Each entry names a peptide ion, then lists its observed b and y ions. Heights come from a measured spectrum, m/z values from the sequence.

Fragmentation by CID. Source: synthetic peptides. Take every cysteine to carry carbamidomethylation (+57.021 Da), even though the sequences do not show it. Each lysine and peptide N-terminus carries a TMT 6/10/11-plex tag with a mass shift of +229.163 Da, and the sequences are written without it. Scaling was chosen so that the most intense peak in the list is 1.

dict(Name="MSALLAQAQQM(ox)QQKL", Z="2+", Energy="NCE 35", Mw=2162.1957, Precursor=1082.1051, MZ=[361.211, 448.243, 489.360, 519.280, 617.418, 632.364, 745.448, 766.427, 816.485, 822.969, 892.512, 902.003, 944.544, 1015.581, 1016.558, 1020.571, 1143.639, 1148.630, 1219.667, 1271.698, 1347.725, 1418.733, 1531.846, 1546.792, 1644.930, 1674.850, 1715.968, 1803.000], relInt=[0.050, 0.100, 0.110, 0.250, 0.080, 0.510, 0.760, 0.020, 0.490, 0.010, 0.100, 0.020, 0.490, 0.400, 1.000, 0.160, 0.200, 0.210, 0.330, 0.160, 0.240, 0.410, 0.120, 0.050, 0.050, 0.060, 0.030, 0.040], annotation=["b1", "b2", "y2", "b3", "y3", "b4", "b5", "y11^2", "b6", "y12^2", "y5", "y14^2", "b7", "b8", "b14^2", "y6", "b9", "y7", "y8", "b10", "y9", "b11", "y11", "b12", "y12", "b13", "y13", "y14"])

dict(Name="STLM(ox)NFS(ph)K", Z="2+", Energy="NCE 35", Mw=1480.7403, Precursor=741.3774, MZ=[317.202, 376.276, 418.250, 531.334, 532.756, 543.274, 583.280, 678.369, 690.343, 792.412, 804.385, 939.481, 951.421, 1064.505, 1106.479, 1165.553], relInt=[0.120, 1.000, 0.200, 0.310, 0.050, 0.150, 0.020, 0.400, 0.110, 0.230, 0.130, 0.290, 0.150, 0.060, 0.040, 0.080], annotation=["b1", "y1", "b2", "b3", "y6^2", "y2", "y7^2", "b4", "y3", "b5", "y4", "b6", "y5", "y6", "b7", "y7"])

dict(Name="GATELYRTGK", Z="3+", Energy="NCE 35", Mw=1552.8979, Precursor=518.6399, MZ=[188.642, 267.676, 287.192, 345.727, 358.229, 376.276, 427.258, 433.297, 459.276, 483.800, 510.787, 534.345, 548.322, 561.311, 588.319, 589.822, 598.845, 634.364, 690.446, 701.403, 864.466], relInt=[0.020, 0.020, 0.030, 0.020, 0.040, 0.100, 0.040, 0.360, 0.080, 1.000, 0.220, 0.520, 0.030, 0.060, 0.750, 0.080, 0.350, 0.070, 0.230, 0.540, 0.100], annotation=["y1^2", "y3^2", "b1", "y4^2", "b2", "y1", "y5^2", "y2", "b3", "y6^2", "b7^2", "y3", "y7^2", "b8^2", "b4", "b9^2", "y8^2", "y9^2", "y4", "b5", "b6"])